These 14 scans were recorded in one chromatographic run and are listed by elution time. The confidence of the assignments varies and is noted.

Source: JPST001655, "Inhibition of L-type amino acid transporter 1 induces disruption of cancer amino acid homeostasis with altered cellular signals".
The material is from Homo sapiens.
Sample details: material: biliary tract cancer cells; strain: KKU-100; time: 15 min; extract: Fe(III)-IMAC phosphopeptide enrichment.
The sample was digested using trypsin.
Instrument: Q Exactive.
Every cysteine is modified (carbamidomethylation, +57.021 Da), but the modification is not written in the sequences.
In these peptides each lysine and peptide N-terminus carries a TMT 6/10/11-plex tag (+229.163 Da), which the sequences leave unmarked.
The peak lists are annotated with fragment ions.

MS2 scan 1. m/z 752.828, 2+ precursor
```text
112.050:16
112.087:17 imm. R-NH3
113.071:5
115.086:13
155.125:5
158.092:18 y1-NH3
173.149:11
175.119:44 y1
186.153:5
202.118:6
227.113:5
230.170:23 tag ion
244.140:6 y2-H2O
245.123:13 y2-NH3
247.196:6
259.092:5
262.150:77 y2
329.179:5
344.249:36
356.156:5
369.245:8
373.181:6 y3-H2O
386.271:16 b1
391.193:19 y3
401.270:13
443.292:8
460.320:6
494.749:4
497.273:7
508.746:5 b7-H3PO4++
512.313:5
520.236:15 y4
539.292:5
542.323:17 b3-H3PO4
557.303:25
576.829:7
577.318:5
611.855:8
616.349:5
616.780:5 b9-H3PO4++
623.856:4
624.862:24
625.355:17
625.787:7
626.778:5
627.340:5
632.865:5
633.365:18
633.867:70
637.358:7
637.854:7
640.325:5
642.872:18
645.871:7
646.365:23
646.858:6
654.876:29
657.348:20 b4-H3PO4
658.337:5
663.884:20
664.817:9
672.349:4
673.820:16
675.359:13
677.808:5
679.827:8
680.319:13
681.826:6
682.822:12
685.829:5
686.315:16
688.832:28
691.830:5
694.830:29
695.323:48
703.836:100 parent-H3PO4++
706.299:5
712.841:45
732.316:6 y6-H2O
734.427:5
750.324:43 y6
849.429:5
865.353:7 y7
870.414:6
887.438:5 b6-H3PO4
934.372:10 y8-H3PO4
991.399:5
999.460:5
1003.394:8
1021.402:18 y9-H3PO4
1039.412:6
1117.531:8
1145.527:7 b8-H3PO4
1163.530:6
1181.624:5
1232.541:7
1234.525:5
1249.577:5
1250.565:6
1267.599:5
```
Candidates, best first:
1. RSS(ph)DTEEESR 85%
2. RS(ph)SDTEEESR 10%
Protein: Serine/Arginine-related protein 53 (RSRC1, Q96IZ7)
Taxon: Homo sapiens
Neutral mass: 1503.641 Da
Order not fixed by the main ion series: S2-S3, T5-E6

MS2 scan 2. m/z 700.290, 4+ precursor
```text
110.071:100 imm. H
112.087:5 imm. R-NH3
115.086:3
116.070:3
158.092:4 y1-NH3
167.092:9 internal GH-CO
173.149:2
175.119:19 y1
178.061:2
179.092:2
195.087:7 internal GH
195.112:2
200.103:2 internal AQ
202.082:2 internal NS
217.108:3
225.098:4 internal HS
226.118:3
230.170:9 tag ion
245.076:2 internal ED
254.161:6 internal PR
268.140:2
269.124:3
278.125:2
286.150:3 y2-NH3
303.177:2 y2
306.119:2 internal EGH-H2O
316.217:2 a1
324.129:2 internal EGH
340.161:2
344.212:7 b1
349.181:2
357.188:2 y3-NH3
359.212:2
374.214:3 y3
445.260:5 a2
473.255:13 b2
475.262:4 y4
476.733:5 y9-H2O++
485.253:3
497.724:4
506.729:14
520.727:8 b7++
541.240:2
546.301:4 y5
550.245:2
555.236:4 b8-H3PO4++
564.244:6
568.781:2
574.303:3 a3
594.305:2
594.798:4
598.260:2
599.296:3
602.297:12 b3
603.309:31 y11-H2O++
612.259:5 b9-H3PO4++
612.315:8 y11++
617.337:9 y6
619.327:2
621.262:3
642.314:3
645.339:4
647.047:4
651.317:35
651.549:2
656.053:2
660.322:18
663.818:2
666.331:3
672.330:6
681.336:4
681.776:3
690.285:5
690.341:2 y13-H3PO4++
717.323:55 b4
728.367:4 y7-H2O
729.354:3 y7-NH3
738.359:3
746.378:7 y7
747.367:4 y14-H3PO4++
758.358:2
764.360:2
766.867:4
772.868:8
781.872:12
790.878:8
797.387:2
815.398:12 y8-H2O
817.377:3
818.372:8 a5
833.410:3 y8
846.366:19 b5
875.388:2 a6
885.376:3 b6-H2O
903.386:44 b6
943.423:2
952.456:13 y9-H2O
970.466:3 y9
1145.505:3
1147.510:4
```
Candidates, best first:
1. NEEDEGHS(ph)NSS(ph)PRHSEAATAQR 75%
2. NEEDEGHS(ph)NS(ph)SPRHSEAATAQR 10%
3. NEEDEGHS(ph)NSSPRHS(ph)EAATAQR 10%
Protein: Heterogeneous nuclear ribonucleoprotein D0 (HNRNPD, Q14103)
Taxon: Homo sapiens
Neutral mass: 2797.131 Da

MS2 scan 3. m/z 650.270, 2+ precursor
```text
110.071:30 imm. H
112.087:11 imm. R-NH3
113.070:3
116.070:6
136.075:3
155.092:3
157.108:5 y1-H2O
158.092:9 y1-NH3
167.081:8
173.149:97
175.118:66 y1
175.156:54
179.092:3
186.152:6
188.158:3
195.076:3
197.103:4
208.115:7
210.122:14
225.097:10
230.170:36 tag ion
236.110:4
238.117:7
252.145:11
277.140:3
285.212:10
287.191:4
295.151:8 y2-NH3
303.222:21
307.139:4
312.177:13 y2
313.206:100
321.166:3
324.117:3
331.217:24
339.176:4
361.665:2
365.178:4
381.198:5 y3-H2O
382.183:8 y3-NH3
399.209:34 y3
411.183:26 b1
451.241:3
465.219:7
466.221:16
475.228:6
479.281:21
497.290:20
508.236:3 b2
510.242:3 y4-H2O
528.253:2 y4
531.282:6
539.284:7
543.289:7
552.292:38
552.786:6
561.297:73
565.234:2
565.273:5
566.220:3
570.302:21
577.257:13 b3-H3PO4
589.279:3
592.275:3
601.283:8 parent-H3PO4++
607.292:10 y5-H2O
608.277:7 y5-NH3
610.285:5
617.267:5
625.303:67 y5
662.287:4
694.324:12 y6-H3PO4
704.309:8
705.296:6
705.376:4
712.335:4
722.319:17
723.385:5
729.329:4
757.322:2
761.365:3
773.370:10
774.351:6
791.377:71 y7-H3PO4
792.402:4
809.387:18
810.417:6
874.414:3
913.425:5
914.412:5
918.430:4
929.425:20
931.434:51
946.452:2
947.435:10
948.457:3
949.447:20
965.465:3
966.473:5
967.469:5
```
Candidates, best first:
1. T(ph)PS(ph)PESHR 99%
Protein: Microtubule-associated protein 1S (MAP1S, Q66K74)
Taxon: Homo sapiens
Neutral mass: 1298.525 Da
Order not fixed by the main ion series: none

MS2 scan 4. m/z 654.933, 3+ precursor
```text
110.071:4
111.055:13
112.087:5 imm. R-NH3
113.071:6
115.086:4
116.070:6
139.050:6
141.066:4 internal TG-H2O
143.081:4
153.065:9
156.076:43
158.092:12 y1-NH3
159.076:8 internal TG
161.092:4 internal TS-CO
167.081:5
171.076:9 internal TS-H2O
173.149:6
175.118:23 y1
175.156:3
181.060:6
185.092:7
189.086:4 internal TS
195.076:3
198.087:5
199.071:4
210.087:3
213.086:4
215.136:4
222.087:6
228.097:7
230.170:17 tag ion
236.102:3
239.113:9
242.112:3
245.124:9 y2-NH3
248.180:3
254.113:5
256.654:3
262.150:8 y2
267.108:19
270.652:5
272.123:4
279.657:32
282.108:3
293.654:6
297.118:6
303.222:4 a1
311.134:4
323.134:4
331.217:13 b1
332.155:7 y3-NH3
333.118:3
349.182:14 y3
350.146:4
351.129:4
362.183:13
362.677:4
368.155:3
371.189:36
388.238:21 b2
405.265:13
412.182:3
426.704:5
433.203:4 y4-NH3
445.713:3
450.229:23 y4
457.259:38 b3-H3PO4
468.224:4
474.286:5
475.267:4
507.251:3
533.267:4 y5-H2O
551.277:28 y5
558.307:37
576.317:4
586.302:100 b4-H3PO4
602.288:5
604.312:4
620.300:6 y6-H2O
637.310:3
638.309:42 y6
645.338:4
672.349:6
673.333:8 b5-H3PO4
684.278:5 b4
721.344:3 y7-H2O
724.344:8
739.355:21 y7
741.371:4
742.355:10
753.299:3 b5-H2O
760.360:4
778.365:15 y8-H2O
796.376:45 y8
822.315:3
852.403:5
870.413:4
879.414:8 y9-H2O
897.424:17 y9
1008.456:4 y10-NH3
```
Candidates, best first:
1. TGS(ph)ESS(ph)QTGTSTTSSR 70%
2. TGSES(ph)S(ph)QTGTSTTSSR 20%
3. TGS(ph)ES(ph)SQTGTSTTSSR 5%
Protein: Eukaryotic translation initiation factor 4B (EIF4B, P23588)
Taxon: Homo sapiens
Neutral mass: 1961.777 Da

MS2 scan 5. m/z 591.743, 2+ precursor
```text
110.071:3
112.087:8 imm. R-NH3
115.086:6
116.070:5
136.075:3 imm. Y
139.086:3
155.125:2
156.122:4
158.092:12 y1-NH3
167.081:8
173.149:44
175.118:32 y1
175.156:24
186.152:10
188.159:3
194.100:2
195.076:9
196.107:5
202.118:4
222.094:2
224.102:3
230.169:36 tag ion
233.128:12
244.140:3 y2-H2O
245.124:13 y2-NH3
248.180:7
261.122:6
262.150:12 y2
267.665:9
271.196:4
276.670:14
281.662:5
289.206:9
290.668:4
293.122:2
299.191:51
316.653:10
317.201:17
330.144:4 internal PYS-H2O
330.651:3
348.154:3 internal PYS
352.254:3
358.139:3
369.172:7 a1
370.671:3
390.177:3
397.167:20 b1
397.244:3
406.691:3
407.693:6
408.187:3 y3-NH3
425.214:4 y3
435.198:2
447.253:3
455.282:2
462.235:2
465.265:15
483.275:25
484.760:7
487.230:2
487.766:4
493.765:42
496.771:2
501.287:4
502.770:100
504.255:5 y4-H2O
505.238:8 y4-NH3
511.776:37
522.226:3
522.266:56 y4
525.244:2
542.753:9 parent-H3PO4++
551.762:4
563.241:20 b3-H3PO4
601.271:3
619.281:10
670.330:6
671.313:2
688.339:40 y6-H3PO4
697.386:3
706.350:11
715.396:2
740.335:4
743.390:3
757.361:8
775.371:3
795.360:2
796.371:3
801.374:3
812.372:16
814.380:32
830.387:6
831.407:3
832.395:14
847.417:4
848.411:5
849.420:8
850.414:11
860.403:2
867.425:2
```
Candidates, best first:
1. S(ph)PS(ph)PYSR 99%
Neutral mass: 1181.471 Da
Order not fixed by the main ion series: P2-S3

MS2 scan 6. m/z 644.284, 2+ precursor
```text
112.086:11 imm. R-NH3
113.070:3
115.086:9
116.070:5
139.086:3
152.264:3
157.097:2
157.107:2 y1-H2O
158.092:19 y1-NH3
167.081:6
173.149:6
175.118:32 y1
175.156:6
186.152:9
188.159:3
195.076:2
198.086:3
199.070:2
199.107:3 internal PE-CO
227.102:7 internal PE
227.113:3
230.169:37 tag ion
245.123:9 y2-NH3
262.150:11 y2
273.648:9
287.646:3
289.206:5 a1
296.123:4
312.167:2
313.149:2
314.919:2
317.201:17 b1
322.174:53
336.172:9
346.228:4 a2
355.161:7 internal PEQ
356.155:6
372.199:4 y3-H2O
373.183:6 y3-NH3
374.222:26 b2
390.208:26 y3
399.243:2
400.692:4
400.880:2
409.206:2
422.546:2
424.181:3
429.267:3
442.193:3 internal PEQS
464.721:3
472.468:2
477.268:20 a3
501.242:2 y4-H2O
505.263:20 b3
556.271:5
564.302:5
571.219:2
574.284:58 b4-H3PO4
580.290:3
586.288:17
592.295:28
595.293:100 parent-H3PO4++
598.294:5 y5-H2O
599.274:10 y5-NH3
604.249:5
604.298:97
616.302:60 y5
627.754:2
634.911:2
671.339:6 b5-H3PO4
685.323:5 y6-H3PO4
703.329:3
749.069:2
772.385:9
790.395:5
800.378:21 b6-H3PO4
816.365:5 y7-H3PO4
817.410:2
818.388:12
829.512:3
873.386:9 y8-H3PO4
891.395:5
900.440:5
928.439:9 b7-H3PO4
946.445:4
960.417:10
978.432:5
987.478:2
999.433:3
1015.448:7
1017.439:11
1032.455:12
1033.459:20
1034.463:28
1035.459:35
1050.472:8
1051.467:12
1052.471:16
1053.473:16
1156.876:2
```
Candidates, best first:
1. SGMS(ph)PEQSR 99%
Protein: Serine/arginine repetitive matrix protein 2 (SRRM2, Q9UQ35)
Taxon: Homo sapiens
Neutral mass: 1286.553 Da
Order not fixed by the main ion series: P5-E6

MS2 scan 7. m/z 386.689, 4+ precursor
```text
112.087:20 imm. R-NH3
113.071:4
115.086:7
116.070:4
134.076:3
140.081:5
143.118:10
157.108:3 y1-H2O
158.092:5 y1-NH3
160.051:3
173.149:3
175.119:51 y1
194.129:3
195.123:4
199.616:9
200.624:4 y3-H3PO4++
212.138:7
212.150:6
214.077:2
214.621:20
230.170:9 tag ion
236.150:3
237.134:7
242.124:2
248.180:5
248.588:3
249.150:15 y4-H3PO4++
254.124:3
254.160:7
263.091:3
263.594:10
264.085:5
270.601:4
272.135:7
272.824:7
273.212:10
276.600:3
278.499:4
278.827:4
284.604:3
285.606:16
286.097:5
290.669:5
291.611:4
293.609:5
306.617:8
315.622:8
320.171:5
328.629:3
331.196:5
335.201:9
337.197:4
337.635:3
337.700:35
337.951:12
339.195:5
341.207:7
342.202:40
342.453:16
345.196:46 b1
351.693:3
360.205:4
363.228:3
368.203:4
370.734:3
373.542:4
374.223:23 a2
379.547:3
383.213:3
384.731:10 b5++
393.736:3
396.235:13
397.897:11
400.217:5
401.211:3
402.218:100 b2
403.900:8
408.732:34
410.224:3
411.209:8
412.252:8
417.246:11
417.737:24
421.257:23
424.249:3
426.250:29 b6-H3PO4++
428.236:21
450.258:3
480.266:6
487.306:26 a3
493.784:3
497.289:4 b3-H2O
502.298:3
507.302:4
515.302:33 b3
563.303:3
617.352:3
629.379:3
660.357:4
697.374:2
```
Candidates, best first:
1. DGLPRT(ph)PS(ph)RR 99%
Protein: Serine/arginine repetitive matrix protein 2 (SRRM2, Q9UQ35)
Taxon: Homo sapiens
Neutral mass: 1542.727 Da
Order not fixed by the main ion series: P4-R5, T6-R9

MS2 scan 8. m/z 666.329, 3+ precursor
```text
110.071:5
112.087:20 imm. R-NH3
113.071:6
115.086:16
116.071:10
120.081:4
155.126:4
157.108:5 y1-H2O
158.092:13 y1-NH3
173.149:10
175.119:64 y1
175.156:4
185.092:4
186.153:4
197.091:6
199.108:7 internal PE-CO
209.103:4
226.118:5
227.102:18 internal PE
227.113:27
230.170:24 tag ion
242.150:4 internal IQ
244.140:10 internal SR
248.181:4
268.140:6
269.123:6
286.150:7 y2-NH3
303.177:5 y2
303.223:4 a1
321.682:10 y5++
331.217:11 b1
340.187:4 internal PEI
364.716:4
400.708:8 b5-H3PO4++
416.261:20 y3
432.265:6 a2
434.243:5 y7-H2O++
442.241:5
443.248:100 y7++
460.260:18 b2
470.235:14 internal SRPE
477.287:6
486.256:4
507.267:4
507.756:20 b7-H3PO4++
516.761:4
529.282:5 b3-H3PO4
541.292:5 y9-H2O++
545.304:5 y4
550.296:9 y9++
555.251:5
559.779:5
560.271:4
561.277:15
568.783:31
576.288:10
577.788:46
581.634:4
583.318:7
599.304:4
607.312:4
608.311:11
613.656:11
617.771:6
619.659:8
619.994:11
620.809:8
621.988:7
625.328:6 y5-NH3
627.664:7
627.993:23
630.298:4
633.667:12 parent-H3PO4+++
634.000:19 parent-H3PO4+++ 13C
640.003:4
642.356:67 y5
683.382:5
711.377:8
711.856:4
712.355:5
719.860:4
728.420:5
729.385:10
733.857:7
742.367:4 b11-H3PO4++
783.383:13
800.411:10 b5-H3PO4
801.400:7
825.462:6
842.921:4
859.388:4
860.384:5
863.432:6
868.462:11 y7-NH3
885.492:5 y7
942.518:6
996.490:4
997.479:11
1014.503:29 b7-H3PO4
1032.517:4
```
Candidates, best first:
1. TES(ph)RDVDSRPEIQR 99%
Protein: CKLF-like MARVEL transmembrane domain-containing protein 4 (CMTM4, Q8IZR5)
Taxon: Homo sapiens
Neutral mass: 1995.965 Da
Order not fixed by the main ion series: S3-D5, V6-D7, S8-R9

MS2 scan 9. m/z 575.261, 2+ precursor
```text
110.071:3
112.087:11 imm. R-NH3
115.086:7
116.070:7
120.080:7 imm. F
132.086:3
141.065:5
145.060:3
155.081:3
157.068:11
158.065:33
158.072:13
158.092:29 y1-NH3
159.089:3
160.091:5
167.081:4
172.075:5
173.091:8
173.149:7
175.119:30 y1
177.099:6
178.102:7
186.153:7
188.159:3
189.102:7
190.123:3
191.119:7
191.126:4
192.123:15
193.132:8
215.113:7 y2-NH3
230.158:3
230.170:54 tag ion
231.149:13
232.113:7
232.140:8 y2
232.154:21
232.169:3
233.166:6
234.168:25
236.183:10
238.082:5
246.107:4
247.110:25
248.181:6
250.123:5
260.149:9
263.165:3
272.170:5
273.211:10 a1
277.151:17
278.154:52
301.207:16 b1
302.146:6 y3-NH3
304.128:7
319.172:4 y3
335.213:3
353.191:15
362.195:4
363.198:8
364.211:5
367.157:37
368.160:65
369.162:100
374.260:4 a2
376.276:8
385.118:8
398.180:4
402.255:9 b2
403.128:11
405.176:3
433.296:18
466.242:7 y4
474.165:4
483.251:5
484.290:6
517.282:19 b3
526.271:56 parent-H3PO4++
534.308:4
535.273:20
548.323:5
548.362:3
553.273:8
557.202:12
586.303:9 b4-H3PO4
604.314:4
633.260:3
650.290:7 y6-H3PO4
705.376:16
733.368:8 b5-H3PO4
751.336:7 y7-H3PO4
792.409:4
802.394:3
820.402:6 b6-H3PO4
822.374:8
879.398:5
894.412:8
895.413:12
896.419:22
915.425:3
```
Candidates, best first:
1. ATDS(ph)FSGR 98%
Protein: MAP kinase-interacting serine/threonine-protein kinase 2 (MKNK2, Q9HBH9)
Taxon: Homo sapiens
Neutral mass: 1148.507 Da
Order not fixed by the main ion series: none

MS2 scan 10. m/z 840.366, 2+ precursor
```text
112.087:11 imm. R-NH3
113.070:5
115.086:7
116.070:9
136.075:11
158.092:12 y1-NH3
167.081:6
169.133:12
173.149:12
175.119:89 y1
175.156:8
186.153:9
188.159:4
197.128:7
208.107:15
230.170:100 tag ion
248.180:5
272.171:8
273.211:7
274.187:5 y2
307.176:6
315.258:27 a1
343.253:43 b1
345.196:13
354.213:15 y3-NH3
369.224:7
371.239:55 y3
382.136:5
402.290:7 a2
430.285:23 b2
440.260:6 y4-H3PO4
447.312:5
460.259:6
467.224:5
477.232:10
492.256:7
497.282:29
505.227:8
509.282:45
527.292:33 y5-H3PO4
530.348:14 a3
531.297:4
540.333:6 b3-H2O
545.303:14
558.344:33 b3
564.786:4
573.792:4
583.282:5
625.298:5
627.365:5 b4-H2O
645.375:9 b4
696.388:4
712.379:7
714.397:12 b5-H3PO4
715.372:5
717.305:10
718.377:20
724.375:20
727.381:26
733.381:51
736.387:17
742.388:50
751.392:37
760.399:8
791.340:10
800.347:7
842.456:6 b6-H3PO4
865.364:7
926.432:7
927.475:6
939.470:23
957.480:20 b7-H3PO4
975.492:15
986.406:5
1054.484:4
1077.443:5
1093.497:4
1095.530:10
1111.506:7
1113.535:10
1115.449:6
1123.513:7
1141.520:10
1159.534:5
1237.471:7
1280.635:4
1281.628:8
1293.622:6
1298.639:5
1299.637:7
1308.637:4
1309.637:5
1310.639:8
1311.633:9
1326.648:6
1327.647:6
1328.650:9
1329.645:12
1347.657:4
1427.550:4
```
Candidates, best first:
1. LSQSS(ph)QDSS(ph)PVR 90%
Protein: Histone acetyltransferase KAT7 (KAT7, O95251)
Taxon: Homo sapiens
Neutral mass: 1678.717 Da
Order not fixed by the main ion series: S5-S9

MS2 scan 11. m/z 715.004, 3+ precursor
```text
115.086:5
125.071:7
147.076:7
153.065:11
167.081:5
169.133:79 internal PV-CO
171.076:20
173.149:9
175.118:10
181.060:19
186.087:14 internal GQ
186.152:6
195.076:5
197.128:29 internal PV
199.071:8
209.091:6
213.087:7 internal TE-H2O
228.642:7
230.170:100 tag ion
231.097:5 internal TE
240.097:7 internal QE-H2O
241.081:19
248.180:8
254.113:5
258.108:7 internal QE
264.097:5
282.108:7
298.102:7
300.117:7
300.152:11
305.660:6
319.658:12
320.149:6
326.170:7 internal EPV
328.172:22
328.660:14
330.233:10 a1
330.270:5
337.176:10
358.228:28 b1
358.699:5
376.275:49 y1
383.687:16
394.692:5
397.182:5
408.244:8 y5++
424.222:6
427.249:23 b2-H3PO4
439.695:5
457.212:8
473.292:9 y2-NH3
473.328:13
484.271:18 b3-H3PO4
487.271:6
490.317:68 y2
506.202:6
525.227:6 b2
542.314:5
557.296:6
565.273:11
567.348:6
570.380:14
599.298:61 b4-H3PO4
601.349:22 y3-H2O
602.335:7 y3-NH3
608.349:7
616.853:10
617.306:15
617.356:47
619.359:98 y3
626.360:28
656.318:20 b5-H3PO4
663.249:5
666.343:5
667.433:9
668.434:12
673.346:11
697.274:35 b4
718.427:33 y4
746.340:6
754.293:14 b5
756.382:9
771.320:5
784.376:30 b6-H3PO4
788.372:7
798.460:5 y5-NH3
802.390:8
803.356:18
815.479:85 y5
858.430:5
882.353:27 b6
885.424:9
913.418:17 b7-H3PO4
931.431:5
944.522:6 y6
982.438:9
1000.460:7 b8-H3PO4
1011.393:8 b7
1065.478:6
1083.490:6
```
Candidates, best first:
1. QS(ph)GDGQESTEPVENK 99%
Protein: Protein CASC3 (CASC3, O15234)
Taxon: Homo sapiens
Neutral mass: 2141.990 Da
Order not fixed by the main ion series: G3-D4, S8-T9

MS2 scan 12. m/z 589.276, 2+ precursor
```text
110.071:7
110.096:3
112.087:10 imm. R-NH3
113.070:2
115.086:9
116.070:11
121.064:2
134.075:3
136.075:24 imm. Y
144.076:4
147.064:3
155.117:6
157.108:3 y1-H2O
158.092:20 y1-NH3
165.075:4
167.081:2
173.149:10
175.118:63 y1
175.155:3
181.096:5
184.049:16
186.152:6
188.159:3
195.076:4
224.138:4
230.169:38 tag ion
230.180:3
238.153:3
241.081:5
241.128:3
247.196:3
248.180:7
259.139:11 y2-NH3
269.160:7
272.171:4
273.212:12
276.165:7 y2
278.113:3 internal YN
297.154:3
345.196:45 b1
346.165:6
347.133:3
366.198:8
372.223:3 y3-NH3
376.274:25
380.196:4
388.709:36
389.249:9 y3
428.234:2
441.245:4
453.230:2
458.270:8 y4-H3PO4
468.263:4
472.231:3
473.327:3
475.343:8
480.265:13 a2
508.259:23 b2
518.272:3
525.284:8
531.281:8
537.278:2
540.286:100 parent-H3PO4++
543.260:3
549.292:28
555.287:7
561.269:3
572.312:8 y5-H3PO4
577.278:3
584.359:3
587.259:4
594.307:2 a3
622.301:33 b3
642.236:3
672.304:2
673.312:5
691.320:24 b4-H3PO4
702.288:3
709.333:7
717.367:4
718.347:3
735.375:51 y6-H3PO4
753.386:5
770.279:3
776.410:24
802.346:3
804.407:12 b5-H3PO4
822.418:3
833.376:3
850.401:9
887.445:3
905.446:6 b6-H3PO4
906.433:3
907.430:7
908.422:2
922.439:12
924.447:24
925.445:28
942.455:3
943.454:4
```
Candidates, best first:
1. DYNS(ph)LTR 99%
Protein: Integrin beta-4 (ITGB4, P16144)
Taxon: Homo sapiens
Neutral mass: 1176.537 Da
Order not fixed by the main ion series: none

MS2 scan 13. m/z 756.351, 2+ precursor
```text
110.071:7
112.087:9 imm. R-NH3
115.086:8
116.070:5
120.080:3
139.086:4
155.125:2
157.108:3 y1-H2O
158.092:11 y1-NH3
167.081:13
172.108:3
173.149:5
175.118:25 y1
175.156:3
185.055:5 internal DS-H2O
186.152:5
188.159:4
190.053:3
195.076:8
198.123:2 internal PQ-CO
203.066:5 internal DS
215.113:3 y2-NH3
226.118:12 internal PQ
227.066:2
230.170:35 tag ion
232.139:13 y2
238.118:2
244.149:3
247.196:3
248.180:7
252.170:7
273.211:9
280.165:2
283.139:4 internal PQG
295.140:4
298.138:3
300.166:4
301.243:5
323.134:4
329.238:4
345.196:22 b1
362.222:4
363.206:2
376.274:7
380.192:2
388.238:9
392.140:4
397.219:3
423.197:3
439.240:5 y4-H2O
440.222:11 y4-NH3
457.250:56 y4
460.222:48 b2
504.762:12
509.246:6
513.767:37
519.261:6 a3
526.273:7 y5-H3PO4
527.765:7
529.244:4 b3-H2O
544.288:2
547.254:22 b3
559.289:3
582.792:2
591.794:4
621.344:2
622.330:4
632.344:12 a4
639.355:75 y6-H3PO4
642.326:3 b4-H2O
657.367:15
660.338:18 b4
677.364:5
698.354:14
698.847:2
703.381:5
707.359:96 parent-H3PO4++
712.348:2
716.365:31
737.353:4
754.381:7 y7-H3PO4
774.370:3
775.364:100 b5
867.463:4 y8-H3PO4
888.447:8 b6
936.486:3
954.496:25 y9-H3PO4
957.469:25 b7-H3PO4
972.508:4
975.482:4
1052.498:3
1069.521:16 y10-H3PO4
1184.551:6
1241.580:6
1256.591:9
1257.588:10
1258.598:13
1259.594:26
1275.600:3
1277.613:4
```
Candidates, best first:
1. DDSLDLS(ph)PQGR 99%
Protein: E3 ubiquitin-protein ligase TRIP12 (TRIP12, Q14669)
Taxon: Homo sapiens
Neutral mass: 1510.687 Da
Order not fixed by the main ion series: P8-Q9

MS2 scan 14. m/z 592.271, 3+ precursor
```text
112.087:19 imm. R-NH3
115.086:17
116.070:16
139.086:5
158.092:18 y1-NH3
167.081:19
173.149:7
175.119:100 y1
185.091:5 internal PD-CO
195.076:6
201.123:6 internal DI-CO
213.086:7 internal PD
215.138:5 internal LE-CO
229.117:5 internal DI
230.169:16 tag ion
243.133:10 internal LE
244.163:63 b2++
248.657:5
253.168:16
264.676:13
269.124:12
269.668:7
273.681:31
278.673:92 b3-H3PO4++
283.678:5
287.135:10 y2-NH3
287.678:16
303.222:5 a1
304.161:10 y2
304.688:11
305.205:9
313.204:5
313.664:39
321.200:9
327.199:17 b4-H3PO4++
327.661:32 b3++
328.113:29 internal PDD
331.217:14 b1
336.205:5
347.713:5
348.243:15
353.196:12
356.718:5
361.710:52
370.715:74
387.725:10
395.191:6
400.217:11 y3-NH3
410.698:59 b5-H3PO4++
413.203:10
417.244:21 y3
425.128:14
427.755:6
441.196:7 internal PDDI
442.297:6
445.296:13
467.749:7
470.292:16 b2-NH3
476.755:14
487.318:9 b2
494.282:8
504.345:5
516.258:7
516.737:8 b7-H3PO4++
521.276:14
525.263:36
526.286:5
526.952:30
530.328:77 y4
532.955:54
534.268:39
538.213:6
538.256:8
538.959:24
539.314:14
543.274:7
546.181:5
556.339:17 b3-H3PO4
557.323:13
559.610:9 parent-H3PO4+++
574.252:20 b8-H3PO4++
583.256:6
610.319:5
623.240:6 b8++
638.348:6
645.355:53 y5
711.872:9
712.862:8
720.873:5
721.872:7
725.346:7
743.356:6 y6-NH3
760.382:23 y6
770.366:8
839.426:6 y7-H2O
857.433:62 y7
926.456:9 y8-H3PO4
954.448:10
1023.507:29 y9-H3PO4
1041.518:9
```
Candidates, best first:
1. TRS(ph)PS(ph)PDDILER 99%
Protein: Serine/threonine-protein kinase PRP4 homolog (PRP4K, Q13523)
Taxon: Homo sapiens
Neutral mass: 1773.791 Da
Order not fixed by the main ion series: P4-S5